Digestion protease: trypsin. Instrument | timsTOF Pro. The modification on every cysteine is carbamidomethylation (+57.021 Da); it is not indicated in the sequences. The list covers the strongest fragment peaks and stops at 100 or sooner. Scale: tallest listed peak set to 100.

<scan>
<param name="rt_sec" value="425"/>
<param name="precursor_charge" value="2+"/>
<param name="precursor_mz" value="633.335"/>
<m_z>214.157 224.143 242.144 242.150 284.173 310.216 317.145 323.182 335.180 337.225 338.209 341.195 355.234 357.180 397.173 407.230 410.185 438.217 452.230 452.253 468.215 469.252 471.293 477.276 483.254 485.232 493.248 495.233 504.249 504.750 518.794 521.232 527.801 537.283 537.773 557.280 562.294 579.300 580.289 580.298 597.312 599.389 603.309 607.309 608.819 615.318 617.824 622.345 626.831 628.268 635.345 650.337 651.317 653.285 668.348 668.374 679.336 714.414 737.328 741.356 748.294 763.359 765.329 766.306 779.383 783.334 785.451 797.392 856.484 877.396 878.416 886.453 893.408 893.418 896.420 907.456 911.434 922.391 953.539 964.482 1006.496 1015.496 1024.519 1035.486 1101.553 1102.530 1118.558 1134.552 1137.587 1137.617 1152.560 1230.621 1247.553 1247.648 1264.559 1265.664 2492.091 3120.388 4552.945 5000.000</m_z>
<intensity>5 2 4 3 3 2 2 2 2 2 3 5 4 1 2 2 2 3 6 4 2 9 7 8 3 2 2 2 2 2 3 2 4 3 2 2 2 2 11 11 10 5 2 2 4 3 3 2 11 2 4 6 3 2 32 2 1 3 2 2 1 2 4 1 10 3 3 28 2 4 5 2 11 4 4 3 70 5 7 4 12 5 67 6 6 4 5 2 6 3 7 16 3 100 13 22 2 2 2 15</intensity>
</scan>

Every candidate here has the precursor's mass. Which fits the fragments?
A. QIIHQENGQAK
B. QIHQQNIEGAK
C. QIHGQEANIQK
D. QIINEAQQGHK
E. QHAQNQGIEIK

D.

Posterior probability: 99%
Matched peaks:
214.16  a2
224.14  b2-H2O
242.15  b2
284.17  y2
323.18  y3-H2O
337.23  b3-H2O
338.21  b3-NH3
341.20  y3
355.23  b3
357.18  int. INE
452.23  y4-NH3
452.25  b4-NH3
469.25  y4
504.25  y9-NH3²⁺
580.29  y5-NH3
597.31  y5
651.32  y6-NH3
668.35  y6
779.38  y7-H2O
797.39  y7
893.42  y8-H2O
911.43  y8
964.48  b9-H2O
1024.52  y9
1101.55  b10-H2O
1102.53  b10-NH3
1265.66  precursor